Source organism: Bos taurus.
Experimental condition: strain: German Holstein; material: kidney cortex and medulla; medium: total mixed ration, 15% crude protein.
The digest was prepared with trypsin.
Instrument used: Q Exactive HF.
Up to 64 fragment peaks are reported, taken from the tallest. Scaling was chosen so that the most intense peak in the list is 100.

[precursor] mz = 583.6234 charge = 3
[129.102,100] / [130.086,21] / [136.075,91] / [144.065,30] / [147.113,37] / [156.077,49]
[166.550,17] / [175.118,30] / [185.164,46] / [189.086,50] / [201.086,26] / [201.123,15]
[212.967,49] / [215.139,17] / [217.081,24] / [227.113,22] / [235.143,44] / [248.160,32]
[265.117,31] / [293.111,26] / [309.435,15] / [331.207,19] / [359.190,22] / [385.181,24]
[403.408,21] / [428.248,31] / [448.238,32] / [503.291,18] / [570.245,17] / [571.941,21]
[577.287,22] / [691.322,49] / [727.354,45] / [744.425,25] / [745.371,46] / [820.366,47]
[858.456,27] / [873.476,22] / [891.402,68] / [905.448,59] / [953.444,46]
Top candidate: DTGEKLTIAENEAETK (confident, 99%)
Modifications: none; Intensity explained: 45%; Backbone bonds with an ion: 9 of 15; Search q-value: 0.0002; Species: Bos taurus
Labelled peaks:
129.102 → y1-H2O
130.086 → y1-NH3
147.113 → y1
189.086 → a2
217.081 → b2
248.160 → y2
359.190 → y3-H2O
428.248 → internal GEKL
448.238 → y4
577.287 → y5
691.322 → y6
727.354 → b7-H2O
745.371 → b7
820.366 → y7
858.456 → b8
891.402 → y8